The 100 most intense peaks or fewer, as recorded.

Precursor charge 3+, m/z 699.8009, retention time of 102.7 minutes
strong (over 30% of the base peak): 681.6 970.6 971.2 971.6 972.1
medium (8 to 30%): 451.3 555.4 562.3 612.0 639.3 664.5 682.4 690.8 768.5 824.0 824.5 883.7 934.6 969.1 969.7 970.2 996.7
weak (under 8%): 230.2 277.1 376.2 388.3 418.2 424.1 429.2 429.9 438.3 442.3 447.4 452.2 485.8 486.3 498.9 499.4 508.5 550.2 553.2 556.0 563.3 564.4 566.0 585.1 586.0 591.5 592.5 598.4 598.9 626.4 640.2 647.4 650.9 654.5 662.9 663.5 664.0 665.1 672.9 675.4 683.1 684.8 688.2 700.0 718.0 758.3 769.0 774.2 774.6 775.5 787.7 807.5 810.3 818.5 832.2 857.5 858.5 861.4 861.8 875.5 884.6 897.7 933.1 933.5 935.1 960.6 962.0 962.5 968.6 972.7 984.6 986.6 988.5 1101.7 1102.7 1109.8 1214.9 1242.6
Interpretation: (+304.21)-AADLVTLLLK(+304.21)K(+304.21)
Posterior probability: 0.99
Chemical formula: C79[13C]21H176N16[15N]6O24 | Cleavages seen: 9 of 10 | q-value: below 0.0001 | Protein: Helicase-like (KY5_6034, A0A291QHH6) | Position in protein: 423-433 | Observed mass: 2096.381 Da
Matched peaks: 970.6 b7-H2O | 451.3 y1 | 824.0 b10^2 | 562.3 b3 | 768.5 y8^2 | 996.7 y3 | 555.4 y4^2 | 883.7 y2 | 612.0 y5^2 | 675.4 b4 | 875.5 b6 | 452.2 y1 iso1 | 988.5 b7 | 1101.7 b8 | 1109.8 y4 | 774.6 b5 | 563.3 b3 iso1 | 447.4 b2 | 1214.9 b9 | 884.6 y2 iso1

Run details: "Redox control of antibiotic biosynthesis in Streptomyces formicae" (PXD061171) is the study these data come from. This one is from Streptomyces formicae. Recorded for this sample: material: whole-cell biomass; medium: SFM agar; time: 5 days growth. The peptides come from proteins digested with trypsin. Recorded with CID fragmentation (instrument: Orbitrap Eclipse). MS2 resolution: low (0.5 m/z tolerance).